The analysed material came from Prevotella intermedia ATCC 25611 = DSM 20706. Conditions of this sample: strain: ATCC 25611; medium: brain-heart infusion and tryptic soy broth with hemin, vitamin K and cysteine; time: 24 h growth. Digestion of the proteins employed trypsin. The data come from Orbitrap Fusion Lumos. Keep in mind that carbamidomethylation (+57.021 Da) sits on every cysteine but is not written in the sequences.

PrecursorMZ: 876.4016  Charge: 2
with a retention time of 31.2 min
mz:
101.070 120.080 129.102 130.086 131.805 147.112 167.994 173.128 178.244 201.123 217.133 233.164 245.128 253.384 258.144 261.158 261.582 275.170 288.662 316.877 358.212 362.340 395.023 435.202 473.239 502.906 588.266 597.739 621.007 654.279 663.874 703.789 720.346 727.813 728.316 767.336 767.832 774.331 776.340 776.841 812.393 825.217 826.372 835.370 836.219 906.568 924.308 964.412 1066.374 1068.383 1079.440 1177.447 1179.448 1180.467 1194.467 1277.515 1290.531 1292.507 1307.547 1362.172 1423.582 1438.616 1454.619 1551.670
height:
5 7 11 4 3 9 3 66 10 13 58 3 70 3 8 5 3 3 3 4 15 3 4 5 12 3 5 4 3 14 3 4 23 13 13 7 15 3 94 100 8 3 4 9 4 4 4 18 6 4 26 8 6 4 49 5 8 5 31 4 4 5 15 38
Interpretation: TVPFIDDEDRECQK, probability 99%
Precursor mass error: +3.1 ppm
Intensity explained: 87%
Neutral mass: 1750.789 Da
Residues the ladder does not order: T1-V2, R10-E11
Ion assignments:
101.07	Imm-Q
120.08	Imm-F
129.10	y1-H2O+
130.09	y1-NH3+
147.11	y1+
173.13	a2+
201.12	b2+
217.13	int PF-CO
233.16	int FI-CO
245.13	int PF
258.14	y2-NH3+
261.16	int FI
275.17	y2+
358.21	int PFI
435.20	y3+
473.24	int PFID
588.27	int PFIDD
597.74	y9++
654.28	y10++
720.35	y5+
727.81	y11++
728.32	y11++ M+1
767.34	y12-H2O++
767.83	y12-NH3++
776.34	y12++
776.84	y12++ M+1
835.37	y6+
964.41	y7+
1079.44	y8+
1177.45	y9-NH3+
1194.47	y9+
1290.53	y10-NH3+
1307.55	y10+
1454.62	y11+
1551.67	y12+